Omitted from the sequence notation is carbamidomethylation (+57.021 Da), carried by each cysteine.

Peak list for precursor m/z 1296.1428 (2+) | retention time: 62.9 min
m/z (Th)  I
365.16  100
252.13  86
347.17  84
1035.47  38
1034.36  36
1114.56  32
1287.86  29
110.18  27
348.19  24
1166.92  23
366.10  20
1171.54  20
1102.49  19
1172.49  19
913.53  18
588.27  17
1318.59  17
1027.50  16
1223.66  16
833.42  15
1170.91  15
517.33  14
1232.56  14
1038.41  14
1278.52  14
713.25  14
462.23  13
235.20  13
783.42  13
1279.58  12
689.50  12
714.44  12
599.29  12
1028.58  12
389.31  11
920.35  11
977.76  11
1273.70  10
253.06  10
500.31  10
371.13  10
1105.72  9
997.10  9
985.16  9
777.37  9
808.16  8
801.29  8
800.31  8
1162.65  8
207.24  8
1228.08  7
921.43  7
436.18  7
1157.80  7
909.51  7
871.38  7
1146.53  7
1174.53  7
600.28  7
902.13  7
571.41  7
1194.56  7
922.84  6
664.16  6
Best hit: HNLPHNSLNFVFHGGSGSTAQEIK
How sure: 99%
Mods: none
Formula: C114H171N35O35
Monoisotopic mass: 2590.2677 Da
Share of listed intensity explained: 57%
Bond coverage: 19 of 23
Measured neutral mass: 2590.271 Da
Annotated peaks: 235.20 is b2-NH3; 252.13 is b2; 347.17 is b3-H2O; 365.16 is b3; 366.10 is b3 M+1; 371.13 is y3-H2O; 389.31 is y3; 462.23 is b4; 500.31 is y4-NH3; 517.33 is y4; 588.27 is y5; 599.29 is b5; 689.50 is y6; 713.25 is b6; 800.31 is b7; 833.42 is y8; 913.53 is b8; 920.35 is y9; 921.43 is y9 M+1; 997.10 is y19++; 1027.50 is b9; 1028.58 is b9 M+1; 1034.36 is y11; 1146.53 is a10; 1171.54 is y12; 1174.53 is b10; 1228.08 is y23++; 1273.70 is b11; 1318.59 is y13

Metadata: Organism(s): Salmonella phage SPN3US. Experimental condition: material: cells; medium: M9CA medium with glucose. The proteins had been digested by trypsin. Measurements were performed with Orbitrap Fusion Lumos as the instrument. Fragment m/z values are accurate only to about 0.5.